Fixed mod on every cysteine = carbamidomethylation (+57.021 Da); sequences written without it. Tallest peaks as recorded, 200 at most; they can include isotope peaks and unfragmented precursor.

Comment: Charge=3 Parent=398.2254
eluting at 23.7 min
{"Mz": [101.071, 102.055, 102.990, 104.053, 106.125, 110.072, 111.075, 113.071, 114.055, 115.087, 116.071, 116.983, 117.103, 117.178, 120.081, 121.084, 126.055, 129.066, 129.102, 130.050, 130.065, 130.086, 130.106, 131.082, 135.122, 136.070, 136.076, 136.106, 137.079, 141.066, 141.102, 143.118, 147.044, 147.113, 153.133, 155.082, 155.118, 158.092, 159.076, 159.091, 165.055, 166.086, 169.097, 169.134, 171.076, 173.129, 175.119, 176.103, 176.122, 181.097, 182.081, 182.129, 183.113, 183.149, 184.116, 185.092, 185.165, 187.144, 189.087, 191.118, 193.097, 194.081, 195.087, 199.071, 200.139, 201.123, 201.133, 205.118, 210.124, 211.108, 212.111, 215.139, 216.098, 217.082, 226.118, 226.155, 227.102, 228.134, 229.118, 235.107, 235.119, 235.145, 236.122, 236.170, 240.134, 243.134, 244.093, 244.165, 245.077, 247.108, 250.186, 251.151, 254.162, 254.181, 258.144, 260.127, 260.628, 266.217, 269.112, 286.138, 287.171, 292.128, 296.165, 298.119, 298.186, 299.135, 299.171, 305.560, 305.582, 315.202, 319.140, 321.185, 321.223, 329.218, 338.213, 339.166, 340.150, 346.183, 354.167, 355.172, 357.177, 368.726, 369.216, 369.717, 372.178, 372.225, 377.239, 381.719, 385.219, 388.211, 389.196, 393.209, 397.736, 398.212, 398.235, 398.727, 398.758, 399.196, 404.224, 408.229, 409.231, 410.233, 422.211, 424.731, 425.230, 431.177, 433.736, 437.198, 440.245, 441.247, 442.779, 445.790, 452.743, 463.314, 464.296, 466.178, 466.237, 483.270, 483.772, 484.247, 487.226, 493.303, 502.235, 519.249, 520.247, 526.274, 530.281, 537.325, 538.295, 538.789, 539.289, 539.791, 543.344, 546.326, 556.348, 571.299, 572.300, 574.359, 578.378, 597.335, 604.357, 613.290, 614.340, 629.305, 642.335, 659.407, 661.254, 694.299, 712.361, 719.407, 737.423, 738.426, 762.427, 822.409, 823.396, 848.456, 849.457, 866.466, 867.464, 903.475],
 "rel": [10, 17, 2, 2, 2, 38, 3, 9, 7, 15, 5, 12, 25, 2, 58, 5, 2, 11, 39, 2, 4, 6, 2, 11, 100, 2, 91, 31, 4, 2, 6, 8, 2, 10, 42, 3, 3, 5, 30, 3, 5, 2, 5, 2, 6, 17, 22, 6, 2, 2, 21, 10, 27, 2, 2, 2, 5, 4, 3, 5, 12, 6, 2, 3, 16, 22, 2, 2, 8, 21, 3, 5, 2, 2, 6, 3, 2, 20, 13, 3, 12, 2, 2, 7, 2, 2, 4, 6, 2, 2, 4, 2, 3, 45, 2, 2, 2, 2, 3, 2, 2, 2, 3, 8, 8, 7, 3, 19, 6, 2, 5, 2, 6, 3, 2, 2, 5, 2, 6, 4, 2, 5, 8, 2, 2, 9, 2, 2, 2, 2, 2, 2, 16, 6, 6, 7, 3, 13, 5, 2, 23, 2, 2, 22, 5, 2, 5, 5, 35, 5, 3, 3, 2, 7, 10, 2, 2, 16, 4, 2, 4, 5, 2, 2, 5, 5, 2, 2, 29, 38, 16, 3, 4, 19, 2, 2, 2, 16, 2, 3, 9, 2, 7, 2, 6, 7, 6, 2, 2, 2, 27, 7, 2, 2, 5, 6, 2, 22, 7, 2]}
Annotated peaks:
ion	m/z
imm Q	101.071
imm E	102.055
y1-H2O	135.122
imm Y	136.076
y1-NH3	136.106
imm Y M+1	137.079
y1	153.133
y3-H2O(2+)	183.113
a2	200.139
b2-H2O	210.124
b2-NH3	211.108
b2-NH3 M+1	212.111
b2	228.134
y2-H2O	236.170
y2	254.181
internal-K(+6.02)GE	321.185
internal-QVE-H2O	339.166
internal-QVE	357.177
y6(2+)	369.216
y6(2+) M+1	369.717
y7-H2O(2+)	424.731
y7-H2O(2+) M+1	425.230
y7(2+)	433.736
y4	440.245
y4 M+1	441.247
y8(2+)	483.270
y8(2+) M+1	483.772
internal-EYK(+6.02)G	484.247
y9-H2O(2+)	538.295
y9-NH3(2+)	538.789
y9-NH3(2+) M+1	539.289
y9-NH3(2+) M+2	539.791
y5-H2O	556.348
y5	574.359
y6-H2O	719.407
y6	737.423
y6 M+1	738.426
y7-H2O	848.456
y7-H2O M+1	849.457
y7	866.466
y7 M+1	867.464
Top hit: VQVEYK(+6.02)GETK(+6.02)
P(correct): 99%
Modified residues: a heavy SILAC label on K6 and a heavy SILAC label on K10 | Chemical formula: C40[13C]12H85N13O18 | Monoisotopic mass: 1191.6538 Da | Precursor mass error: +0.5 ppm | Intensity explained: 44% | Backbone bonds with an ion: 7 of 9 | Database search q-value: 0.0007 | Protein's organism: Mus musculus | Residues the ladder does not order: V1-Q2, G7-E8

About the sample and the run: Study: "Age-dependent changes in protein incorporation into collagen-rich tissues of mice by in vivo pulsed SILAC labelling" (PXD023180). The sample analysed here came from Mus musculus. Sample conditions: treatment: pulsed SILAC heavy lysine diet. Digest: trypsin. The spectra were recorded with HCD fragmentation.